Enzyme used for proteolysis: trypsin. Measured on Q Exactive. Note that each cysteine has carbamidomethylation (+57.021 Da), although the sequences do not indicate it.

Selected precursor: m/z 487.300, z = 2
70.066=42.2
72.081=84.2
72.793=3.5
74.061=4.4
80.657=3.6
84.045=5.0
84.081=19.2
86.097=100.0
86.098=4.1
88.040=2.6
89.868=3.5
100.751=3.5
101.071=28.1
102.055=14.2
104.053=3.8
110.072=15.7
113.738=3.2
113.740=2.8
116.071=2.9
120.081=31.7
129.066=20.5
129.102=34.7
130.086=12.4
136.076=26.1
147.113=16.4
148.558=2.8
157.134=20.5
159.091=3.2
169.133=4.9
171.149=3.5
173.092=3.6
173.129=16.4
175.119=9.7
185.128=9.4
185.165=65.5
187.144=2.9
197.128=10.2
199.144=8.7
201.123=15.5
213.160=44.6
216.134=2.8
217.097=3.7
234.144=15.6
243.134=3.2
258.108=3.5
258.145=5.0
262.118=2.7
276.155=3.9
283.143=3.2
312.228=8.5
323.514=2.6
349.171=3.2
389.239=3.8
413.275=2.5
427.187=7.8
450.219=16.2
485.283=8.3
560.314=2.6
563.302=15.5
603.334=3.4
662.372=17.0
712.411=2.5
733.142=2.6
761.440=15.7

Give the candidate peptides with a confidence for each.
VLVVITDSK
Posterior probability: 99%

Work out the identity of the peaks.
86.097 [imm(L/I)], 72.081 [imm(V)], 185.165 [a2], 213.160 [b2], 129.102 [y1-H2O], 84.081 [imm(K-NH3)], 662.372 [y6], 147.113 [y1], 450.219 [y4], 761.440 [y7], 234.144 [y2], 563.302 [y5], 130.086 [y1-NH3], 199.144 [VV internal], 312.228 [b3], 74.061 [imm(T)], 217.097 [y4-NH3++], 171.149 [VV-CO internal], 349.171 [y3], 216.134 [y2-H2O], 88.040 [imm(D)], 413.275 [VVIT internal]

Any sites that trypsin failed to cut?
Zero.